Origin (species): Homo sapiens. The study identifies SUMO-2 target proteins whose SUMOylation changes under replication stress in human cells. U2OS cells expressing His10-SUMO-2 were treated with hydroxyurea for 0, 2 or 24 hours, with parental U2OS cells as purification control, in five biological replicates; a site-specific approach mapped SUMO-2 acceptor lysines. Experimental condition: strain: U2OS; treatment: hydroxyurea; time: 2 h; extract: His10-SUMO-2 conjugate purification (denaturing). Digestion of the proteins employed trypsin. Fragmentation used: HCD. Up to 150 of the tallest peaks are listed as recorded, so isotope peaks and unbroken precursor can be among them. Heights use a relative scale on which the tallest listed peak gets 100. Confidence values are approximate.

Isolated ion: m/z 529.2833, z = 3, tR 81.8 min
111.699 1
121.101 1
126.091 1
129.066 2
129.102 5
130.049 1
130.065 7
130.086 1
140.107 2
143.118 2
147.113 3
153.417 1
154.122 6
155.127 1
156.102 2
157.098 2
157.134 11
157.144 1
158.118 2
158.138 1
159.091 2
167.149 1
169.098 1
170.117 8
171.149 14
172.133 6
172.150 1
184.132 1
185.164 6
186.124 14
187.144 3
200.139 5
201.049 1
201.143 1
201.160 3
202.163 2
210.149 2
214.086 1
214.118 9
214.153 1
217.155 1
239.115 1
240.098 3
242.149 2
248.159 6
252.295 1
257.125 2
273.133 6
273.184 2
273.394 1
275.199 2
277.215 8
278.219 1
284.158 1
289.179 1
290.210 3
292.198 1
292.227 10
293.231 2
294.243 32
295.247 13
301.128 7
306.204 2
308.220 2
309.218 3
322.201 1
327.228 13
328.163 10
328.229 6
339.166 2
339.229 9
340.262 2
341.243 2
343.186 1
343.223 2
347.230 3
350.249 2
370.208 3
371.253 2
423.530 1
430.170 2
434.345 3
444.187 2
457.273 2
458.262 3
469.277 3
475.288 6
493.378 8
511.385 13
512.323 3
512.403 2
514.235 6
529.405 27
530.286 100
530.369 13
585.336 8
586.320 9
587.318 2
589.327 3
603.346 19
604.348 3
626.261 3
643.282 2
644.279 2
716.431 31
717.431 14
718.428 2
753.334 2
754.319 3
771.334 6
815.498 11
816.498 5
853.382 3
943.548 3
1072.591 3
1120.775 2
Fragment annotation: 129.102 [y1-H2O], 130.086 [y1-NH3], 147.113 [y1], 159.091 [imm(W)], 186.124 [a2], 214.118 [b2], 248.159 [y2], 328.163 [b3], 347.230 [y3], 370.208 [IQQ internal], 430.170 [NWE internal], 444.187 [WEQ internal], 457.273 [y4-H2O], 458.262 [y4-NH3], 469.277 [QVIQ internal], 475.288 [y4], 514.235 [b4], 585.336 [y5-H2O], 586.320 [y5-NH3], 587.318 [y5-NH3 M+1], 603.346 [y5], 604.348 [y5 M+1], 626.261 [b5-NH3], 643.282 [b5], 716.431 [y6], 717.431 [y6 M+1], 718.428 [y6 M+2], 753.334 [b6-H2O], 754.319 [b6-NH3], 771.334 [b6], 815.498 [y7], 816.498 [y7 M+1], 853.382 [b7-NH3], 943.548 [y8], 1072.591 [y9]
Peptide: NVNWEQVIQQVTK
Conf.: 0.99
Modifications: none
Chemical formula: C70H112N20O22
Cleavages seen: 11 of 12
Neutral mass: 1584.828 Da
Order not shown by the fragments: N1-V2